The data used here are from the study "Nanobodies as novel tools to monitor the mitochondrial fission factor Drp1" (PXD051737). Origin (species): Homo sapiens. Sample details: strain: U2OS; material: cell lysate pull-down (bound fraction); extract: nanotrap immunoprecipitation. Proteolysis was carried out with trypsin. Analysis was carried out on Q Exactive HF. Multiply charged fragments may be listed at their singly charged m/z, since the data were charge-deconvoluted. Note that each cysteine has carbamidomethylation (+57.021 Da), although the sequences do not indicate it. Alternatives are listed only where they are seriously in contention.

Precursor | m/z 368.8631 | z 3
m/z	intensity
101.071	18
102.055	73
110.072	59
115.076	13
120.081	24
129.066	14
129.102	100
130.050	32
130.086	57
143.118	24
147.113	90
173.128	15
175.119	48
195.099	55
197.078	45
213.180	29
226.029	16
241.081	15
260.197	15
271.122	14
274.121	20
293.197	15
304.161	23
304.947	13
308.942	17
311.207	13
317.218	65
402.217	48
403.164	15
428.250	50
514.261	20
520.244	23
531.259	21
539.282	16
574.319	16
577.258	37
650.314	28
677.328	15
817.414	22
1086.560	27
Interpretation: KCLEEQGLK
Chance of being right: 99%
Modifications: only the fixed ones
Monoisotopic mass: 1103.5645 Da
Error: +2.7 ppm
Explained intensity: 46%
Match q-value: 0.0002
Neutral mass: 1103.567 Da
Annotated peaks:
101.071	18	immonium Q
102.055	73	immonium E
110.072	59	?
115.076	13	?
120.081	24	?
129.066	14	?
129.102	100	y1-H2O
130.050	32	?
130.086	57	y1-NH3
143.118	24	?
147.113	90	y1
173.128	15	?
175.119	48	?
195.099	55	?
197.078	45	?
213.180	29	?
226.029	16	?
241.081	15	?
260.197	15	y2
271.122	14	b2-H2O
274.121	20	?
293.197	15	?
304.161	23	?
304.947	13	?
308.942	17	?
311.207	13	?
317.218	65	y3
402.217	48	b3
403.164	15	CLE internal
428.250	50	y4-NH3
514.261	20	?
520.244	23	?
531.259	21	b4
539.282	16	?
574.319	16	y5
577.258	37	?
650.314	28	?
677.328	15	?
817.414	22	?
1086.560	27	?